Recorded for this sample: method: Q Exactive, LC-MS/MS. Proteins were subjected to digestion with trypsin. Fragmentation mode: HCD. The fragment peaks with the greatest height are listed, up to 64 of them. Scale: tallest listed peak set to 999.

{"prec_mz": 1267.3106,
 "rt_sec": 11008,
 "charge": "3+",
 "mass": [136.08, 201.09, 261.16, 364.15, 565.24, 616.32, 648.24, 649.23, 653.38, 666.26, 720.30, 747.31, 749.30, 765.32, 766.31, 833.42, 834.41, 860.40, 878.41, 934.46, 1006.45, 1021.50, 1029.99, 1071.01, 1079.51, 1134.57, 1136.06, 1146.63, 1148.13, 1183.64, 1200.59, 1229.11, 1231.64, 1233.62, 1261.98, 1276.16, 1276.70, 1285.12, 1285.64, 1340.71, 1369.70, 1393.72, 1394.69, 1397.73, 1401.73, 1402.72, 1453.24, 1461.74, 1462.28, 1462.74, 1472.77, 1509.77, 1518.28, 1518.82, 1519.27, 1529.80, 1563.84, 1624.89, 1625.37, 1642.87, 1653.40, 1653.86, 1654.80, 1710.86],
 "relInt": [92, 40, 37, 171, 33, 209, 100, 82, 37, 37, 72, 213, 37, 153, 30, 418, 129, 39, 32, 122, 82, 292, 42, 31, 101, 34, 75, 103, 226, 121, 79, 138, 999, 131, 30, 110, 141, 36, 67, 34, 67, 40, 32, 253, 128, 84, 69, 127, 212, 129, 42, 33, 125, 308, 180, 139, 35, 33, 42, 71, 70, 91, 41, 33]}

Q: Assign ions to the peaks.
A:
261.16: y(2) +NK
833.42: y(7)
934.46: y(8) +T
1021.50: y(9) +S
1134.57: y(10) +I
1231.64: y(11) +P
616.32: y(11)^2
1401.73: y(13) +GL
1472.77: y(14) +A
1529.80: y(15) +G
1642.87: y(16) +L
1148.13: y(22)^2
1183.64: y(23)^2 +A
1340.71: y(26)^2 +EGQ
1397.73: y(28)^2 +GG
1461.74: y(29)^2 +Q
1518.28: y(30)^2 +L
1624.89: y(32)^2 +NV
1653.40: y(33)^2 +G
201.09: b(2) +EA
364.15: b(3) +Y
666.26: b(6) +MGN
765.32: b(7) +V
878.41: b(8) +L
1006.45: b(9) +Q
1029.99: b(20)^2
1079.51: b(21)^2 +V
1136.06: b(22)^2 +L
1285.12: b(26)^2
1453.24: y(29)-17^2
1509.77: y(30)-17^2
648.24: b(6)-18
649.23: b(6)-17
747.31: b(7)-18
860.40: b(8)-18
1071.01: b(21)-17^2
1276.16: b(26)-18^2
1654.80: b(33)-17^2
136.08: imm(Y)

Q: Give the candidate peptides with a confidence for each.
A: EAYMGNVLQGGEGQAPTRQAVLGAGLPISTPC(cam)TTINK (0.99)

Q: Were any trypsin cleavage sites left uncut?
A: Yes, 1: after R18.

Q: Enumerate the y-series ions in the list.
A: y2, y7, y8, y9, y10, y11, y13, y14, y15, y16, y22, y23, y26, y28, y29, y30, y32 and y33.

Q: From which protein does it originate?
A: Acetyl-CoA acetyltransferase, mitochondrial (ACAT1, P24752), residues 88 to 124.